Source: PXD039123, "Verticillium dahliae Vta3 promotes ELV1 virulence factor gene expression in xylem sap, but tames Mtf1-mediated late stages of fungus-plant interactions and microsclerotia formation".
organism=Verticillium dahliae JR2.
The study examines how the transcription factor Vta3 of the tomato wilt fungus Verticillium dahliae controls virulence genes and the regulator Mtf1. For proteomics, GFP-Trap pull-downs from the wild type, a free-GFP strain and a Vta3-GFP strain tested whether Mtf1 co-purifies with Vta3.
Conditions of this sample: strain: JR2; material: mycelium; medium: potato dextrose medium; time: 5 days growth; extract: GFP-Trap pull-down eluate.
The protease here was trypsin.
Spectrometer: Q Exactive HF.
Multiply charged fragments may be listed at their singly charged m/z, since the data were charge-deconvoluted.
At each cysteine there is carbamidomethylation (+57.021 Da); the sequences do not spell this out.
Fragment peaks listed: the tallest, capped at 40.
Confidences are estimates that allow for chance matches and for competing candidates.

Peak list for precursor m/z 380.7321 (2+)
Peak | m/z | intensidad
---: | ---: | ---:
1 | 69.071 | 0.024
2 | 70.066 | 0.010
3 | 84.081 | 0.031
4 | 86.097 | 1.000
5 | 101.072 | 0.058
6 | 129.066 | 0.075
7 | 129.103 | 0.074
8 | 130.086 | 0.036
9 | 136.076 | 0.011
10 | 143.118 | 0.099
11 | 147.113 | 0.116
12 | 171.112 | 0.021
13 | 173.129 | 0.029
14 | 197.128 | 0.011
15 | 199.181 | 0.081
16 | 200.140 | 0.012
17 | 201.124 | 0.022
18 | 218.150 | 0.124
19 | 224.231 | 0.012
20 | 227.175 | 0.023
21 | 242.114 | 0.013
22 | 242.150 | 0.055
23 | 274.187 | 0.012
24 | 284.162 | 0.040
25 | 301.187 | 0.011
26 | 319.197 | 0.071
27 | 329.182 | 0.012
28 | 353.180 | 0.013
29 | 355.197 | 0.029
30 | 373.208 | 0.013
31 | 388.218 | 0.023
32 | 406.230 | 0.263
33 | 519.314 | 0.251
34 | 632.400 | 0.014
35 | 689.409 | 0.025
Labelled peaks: y1 = 147.113, y2 = 218.150, y3 = 319.197, y4 = 406.230, y5 = 519.314, y6 = 632.400, b2 = 129.066, b3 = 242.150, y1-H2O = 129.103, y1-NH3 = 130.086, y2-H2O = 200.140, y2-NH3 = 201.124, y3-H2O = 301.187, y4-H2O = 388.218, a2 = 101.072, int(GI-CO) = 143.118, int(GI) = 171.112, int(II-CO) = 199.181, int(II) = 227.175, int(ISTA) = 373.208, K-NH3 immonium = 84.081, L/I immonium = 86.097
Assignment: AGIISTAK, 99%
Modifications: none
Calculated mass: 759.4491 Da
Intensity explained: 91%
Taxon: Verticillium dahliae
Order not shown by the fragments: A1-G2